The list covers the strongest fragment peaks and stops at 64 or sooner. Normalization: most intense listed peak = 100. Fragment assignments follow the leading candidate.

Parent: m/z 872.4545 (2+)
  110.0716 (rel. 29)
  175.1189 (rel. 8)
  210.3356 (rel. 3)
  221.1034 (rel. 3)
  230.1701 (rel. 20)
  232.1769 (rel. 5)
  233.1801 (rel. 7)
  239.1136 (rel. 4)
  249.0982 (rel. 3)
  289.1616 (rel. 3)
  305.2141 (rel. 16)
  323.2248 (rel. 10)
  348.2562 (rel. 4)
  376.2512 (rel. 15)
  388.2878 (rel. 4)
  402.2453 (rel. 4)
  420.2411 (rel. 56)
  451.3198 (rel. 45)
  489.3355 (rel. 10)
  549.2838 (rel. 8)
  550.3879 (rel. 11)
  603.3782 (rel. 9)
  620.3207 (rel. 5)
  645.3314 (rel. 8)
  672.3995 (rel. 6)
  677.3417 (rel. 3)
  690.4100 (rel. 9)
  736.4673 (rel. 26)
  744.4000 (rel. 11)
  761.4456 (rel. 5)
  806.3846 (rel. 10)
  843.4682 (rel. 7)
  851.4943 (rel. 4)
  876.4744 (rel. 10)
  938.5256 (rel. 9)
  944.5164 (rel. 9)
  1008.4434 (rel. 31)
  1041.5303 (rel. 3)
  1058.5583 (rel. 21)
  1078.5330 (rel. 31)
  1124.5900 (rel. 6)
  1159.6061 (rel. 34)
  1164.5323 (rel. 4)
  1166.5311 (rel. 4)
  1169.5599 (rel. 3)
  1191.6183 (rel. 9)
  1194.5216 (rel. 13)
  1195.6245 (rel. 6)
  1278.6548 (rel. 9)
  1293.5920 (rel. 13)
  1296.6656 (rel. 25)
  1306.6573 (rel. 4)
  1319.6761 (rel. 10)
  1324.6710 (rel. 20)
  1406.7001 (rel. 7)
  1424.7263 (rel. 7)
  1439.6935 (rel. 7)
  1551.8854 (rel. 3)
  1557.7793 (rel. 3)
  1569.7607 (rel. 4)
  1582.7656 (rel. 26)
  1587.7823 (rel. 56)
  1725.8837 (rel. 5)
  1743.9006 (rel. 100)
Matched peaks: 451.32 y1, 550.39 y2, 736.47 y3, 851.49 y4, 938.53 y5, 1124.59 y7, 1195.62 y8, 1324.67 y9, 420.24 b1, 549.28 b2, 620.32 b3, 677.34 b4, 806.38 b5, 1008.44 b7, 1194.52 b8, 1293.59 b9, 1306.66 y9-H2O, 1166.53 a8, 1743.90 p, 305.21 whole tag
First choice: [TMTpro]-N[Deamidated]EAGESDWVK[TMTpro] - 99%
Mods: a TMTpro tag on the N-terminus, deamidation on N1 and a TMTpro tag on K10 | Theoretical neutral mass: 1742.8972 Da | Error: -1.6 ppm | Intensity explained: 45% | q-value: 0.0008 | Source protein: Titin (TTN, A0A9F5I8Y1) | Position in protein: 17474-17483

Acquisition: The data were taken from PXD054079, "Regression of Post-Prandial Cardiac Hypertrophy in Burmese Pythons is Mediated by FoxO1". Sample organism: Python bivittatus. Sample conditions: material: heart ventricle tissue; mixed: pooled feeding timepoints (TMT multiplex). Peptides were generated by digestion with trypsin. Instrument for these spectra: Q Exactive HF-X. Multiply charged fragments may be listed at their singly charged m/z, since the data were charge-deconvoluted.